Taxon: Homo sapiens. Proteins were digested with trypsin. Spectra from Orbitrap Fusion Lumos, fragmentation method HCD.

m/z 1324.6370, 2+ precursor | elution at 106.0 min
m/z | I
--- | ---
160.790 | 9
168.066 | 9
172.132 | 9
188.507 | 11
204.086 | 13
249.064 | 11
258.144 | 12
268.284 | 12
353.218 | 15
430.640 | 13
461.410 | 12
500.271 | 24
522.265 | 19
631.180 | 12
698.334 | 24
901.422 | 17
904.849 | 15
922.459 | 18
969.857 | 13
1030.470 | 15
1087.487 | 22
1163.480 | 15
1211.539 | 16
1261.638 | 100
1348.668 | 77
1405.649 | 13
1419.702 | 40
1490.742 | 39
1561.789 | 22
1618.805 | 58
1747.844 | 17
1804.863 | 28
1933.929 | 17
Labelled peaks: 522.265 is y(4), 922.459 is y(8), 1261.638 is y(11), 1348.668 is y(12), 1419.702 is y(13), 1490.742 is y(14), 1561.789 is y(15), 1618.805 is y(16), 1747.844 is y(17), 1804.863 is y(18), 258.144 is b(2), 500.271 is b(4), 901.422 is b(9), 1030.470 is b(10), 1087.487 is b(11), 353.218 is b(3)-18, 698.334 is b(6)-18, 1211.539 is b(13)-18
Interpretation: (+57.02)-LSLESEGAGEGAAASPELSALEEAFR, tentative